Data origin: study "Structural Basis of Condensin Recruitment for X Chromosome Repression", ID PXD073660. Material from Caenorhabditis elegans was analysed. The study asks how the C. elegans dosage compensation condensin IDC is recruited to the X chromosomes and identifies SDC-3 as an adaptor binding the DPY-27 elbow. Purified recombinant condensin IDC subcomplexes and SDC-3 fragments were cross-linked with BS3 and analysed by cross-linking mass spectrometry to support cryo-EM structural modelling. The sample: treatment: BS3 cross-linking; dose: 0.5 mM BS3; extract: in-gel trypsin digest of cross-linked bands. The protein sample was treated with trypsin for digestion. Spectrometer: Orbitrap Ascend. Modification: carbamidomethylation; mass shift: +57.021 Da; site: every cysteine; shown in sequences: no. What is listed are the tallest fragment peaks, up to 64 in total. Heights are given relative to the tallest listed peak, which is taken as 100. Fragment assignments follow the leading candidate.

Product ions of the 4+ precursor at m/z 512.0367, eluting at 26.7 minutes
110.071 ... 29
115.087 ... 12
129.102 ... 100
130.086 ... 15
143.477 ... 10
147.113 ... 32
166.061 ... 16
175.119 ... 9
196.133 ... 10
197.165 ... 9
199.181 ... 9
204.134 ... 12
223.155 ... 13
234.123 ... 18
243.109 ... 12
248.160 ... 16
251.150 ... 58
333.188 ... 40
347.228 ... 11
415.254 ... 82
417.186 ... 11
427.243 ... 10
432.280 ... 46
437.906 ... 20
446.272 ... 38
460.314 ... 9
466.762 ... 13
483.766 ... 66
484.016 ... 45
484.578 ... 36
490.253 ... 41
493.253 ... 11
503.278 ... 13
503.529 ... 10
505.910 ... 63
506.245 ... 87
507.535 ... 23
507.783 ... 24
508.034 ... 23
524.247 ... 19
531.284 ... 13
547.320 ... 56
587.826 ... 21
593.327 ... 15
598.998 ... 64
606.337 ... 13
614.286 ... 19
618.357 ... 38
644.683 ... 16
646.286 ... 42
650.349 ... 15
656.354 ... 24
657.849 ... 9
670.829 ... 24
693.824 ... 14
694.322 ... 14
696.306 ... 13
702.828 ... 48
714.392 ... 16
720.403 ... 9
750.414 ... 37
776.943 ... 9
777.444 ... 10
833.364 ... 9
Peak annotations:
- 175.119: y1 +R
- 333.188: y3 +SA
- 446.272: y4 +L
- 547.320: y5 +T
- 618.357: y6 +A
- 466.762: y9^2 +GEK
- 531.284: y10^2 +E
- 587.826: y11^2 +L
- 656.354: y12^2 +H
- 437.906: y12^3
- 720.403: y13^2 +K
- 776.943: y14^2 +I
- 598.998: y16^3 +NQ
- 644.683: y17^3 +H
- 483.766: y17^4
- 251.150: b2 +LH
- 493.253: b4 +NQ
- 606.337: b5 +I
- 650.349: b11^2
- 714.392: b12^2 +K
- 427.243: b7-18^2
- 223.155: a2
- 507.535: precursor-18^4
- 507.783: precursor-17^4
- 110.071: immonium H
- 484.016: y17^4 13C
- 508.034: precursor-17^4 13C
- 777.444: y14^2 13C
First choice: LHNQIKHLEGEKATLSAR
Est. probability: 99%
Other candidates: nothing close
Mods: none; Chemical formula: C88H149N29O27; Theoretical neutral mass: 2044.1178 Da; Mass error: -0.0 ppm; Share of listed intensity explained: 43%; Backbone bonds with an ion: 14 of 17; Protein: Mitotic chromosome and X-chromosome-associated protein mix-1 (mix-1, Q09591); Position in protein: 425-442; Protein's organism: Caenorhabditis elegans; Residues the ladder does not order: N3-Q4, G10-E11, S16-A17